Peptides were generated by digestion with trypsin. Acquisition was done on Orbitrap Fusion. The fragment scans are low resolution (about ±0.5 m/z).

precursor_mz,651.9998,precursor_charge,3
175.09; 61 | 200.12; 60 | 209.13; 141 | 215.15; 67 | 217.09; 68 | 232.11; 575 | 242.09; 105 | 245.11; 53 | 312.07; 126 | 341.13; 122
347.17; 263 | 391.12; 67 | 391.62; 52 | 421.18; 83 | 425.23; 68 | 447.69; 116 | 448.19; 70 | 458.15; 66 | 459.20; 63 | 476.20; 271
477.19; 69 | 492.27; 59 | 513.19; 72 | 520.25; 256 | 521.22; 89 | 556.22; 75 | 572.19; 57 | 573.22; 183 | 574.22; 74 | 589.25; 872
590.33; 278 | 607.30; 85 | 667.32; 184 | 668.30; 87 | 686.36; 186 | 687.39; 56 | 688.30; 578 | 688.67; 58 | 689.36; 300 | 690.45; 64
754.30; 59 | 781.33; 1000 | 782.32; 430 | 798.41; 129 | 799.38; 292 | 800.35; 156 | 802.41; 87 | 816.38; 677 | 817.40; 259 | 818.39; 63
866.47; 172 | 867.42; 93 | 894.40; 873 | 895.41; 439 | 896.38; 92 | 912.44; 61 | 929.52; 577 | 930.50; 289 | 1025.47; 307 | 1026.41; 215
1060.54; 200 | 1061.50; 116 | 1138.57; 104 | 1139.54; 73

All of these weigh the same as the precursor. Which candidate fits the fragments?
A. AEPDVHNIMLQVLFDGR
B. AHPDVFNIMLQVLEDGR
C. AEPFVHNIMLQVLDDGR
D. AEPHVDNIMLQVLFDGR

B, sequence AHPDVFNIMLQVLEDGR. Matched b and y ions by option: 4 for A, 20 for B, 8 for C and 4 for D.

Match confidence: 99%
Peak assignments: 175.09 -> y1+; 209.13 -> b2+; 215.15 -> y2-NH3+; 232.11 -> y2+; 347.17 -> y3+; 391.12 -> b7++; 421.18 -> b4+; 447.69 -> b8++; 458.15 -> y4-H2O+; 476.20 -> y4+; 477.19 -> y4+ iso1; 492.27 -> a5+; 513.19 -> b9++; 520.25 -> b5+; 521.22 -> b5+ iso1; 572.19 -> y5-NH3+; 589.25 -> y5+; 590.33 -> y5+ iso1; 667.32 -> b6+; 668.30 -> b6+ iso1; 688.30 -> y6+; 781.33 -> b7+; 782.32 -> b7+ iso1; 798.41 -> y7-H2O+; 799.38 -> y7-NH3+; 800.35 -> y7-NH3+ iso1; 816.38 -> y7+; 817.40 -> y7+ iso1; 894.40 -> b8+; 895.41 -> b8+ iso1; 912.44 -> y8-NH3+; 929.52 -> y8+; 930.50 -> y8+ iso1; 1025.47 -> b9+; 1026.41 -> b9+ iso1; 1060.54 -> y9+; 1061.50 -> y9+ iso1; 1138.57 -> b10+; 1139.54 -> b10+ iso1